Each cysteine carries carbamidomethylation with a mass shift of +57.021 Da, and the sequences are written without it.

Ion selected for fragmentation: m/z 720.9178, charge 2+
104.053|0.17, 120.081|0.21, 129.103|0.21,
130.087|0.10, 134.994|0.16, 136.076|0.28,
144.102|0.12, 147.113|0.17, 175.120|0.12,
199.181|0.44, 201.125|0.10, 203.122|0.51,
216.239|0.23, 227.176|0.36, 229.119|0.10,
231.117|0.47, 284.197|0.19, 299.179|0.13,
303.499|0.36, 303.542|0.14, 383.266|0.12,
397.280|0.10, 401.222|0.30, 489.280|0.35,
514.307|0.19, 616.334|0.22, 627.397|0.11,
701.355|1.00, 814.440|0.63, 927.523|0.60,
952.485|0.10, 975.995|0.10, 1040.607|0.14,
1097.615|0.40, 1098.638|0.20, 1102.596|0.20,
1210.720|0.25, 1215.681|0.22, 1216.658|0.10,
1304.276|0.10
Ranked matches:
1. MVLGLILPDGGSIR 0.99
PTMs: none | Error: +2.8 ppm | Intensity explained: 66% | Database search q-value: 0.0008 | Neutral mass: 1439.821 Da | Order not shown by the fragments: M1-V2, P8-D9, G10-I13
Peak labels:
* 175.120 = y1
* 489.280 = y5
* 701.355 = y7
* 814.440 = y8
* 927.523 = y9
* 1040.607 = y10
* 1097.615 = y11
* 1210.720 = y12
* 231.117 = b2
* 401.222 = b4
* 514.307 = b5
* 627.397 = b6
* 203.122 = a2
* 199.181 = internal LI-CO
* 201.125 = internal SI
* 227.176 = internal LI
* 284.197 = internal LGL
* 383.266 = internal VLGL
* 397.280 = internal LGLI
* 104.053 = immonium M

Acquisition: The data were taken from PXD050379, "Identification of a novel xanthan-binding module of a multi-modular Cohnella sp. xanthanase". Derived from Cohnella sp. Sample conditions: strain: 56 VKM B-36720; genome: JAZDQE000000000; material: culture supernatant (secretome); extract: in-gel tryptic digest. The sample was digested using trypsin. Acquisition details: instrument Q Exactive HF, fragmentation HCD.